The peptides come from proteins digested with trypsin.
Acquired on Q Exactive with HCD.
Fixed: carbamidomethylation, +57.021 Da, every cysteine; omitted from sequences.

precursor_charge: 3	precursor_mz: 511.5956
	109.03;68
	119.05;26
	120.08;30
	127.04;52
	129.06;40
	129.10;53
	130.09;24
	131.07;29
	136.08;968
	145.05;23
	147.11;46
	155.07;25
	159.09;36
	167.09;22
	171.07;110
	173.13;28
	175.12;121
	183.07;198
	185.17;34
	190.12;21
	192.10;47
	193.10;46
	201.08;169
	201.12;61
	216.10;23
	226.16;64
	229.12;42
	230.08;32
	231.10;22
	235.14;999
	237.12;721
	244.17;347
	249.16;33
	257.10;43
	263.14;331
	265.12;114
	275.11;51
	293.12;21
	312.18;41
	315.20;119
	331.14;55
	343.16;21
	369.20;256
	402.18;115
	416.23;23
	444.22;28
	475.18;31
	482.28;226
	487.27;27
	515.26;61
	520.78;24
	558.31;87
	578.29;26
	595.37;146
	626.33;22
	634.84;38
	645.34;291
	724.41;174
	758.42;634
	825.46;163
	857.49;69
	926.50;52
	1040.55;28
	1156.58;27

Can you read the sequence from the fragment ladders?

With a charge of 3+, the precursor at m/z 511.5956 amounts to 1531.765 Da as a neutral molecule.

The y series goes from the C-terminus, and its starting value is water plus a proton (19.018):
y1 175.12: +156.10 = R
y2 312.18: +137.06 = H
y3 369.20: +57.02 = G
y4 482.28: +113.08 = L/I
y5 595.37: +113.09 = L/I
y6 724.41: +129.04 = E
y7 825.46: +101.05 = T
y8 926.50: +101.04 = T
y9 1040.55: +114.05 = N
Whole peptide (MH+) minus the last y ion: 492.22 = residues left unassigned

Together the steps give [492.22]NTTELLGHR, with each open stretch written as its mass. Mass does not tell L from I, so L stands for either.

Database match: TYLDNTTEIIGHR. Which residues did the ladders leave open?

492.22 Da is TYLD, whose residues add up to 492.222.
Total: 1531.763 Da calculated, 1531.765 Da from the precursor.

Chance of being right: 0.99
Peak annotations: {"y1": 175.12, "y2": 312.18, "y3": 369.20, "y4": 482.28, "y5": 595.37, "y6": 724.41, "y7": 825.46, "y8": 926.50, "y9": 1040.55, "y9²⁺": 520.78, "y10²⁺": 578.29, "y11²⁺": 634.84, "b2": 265.12, "a2": 237.12, "int(LDN)": 343.16, "imm Y": 136.08}
Apparently also in the isolation window: YVISGWAPK (2+, m/z 510.78): y1 147.11, y2 244.17, b2 263.14, y3 315.20, y5 558.31, y6 645.34, y7 758.42, y8 857.49